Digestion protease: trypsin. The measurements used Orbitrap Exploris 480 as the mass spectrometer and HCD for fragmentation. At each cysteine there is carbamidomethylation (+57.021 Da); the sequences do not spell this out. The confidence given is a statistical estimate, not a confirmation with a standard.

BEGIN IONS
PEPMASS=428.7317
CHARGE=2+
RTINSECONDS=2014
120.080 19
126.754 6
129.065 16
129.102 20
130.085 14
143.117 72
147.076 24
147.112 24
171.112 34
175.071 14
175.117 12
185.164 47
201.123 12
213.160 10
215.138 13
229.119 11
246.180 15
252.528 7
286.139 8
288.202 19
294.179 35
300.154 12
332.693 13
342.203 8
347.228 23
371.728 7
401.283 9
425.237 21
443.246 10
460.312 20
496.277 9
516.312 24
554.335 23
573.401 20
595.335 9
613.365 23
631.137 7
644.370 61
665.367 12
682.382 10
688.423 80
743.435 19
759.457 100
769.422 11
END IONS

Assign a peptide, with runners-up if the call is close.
{"SSQFIFK": "95%"}

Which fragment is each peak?
120.080  Imm-F
129.102  y1-H2O
130.085  y1-NH3
147.076  a2
147.112  y1
175.071  b2
294.179  y2
554.335  y4
665.367  y5-NH3
682.382  y5
769.422  y6

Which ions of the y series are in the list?
y1, y2, y4, y5 and y6.

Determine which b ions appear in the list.
b2.

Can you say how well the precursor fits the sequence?
The computed m/z is 428.7318; the error is therefore -0.2 ppm.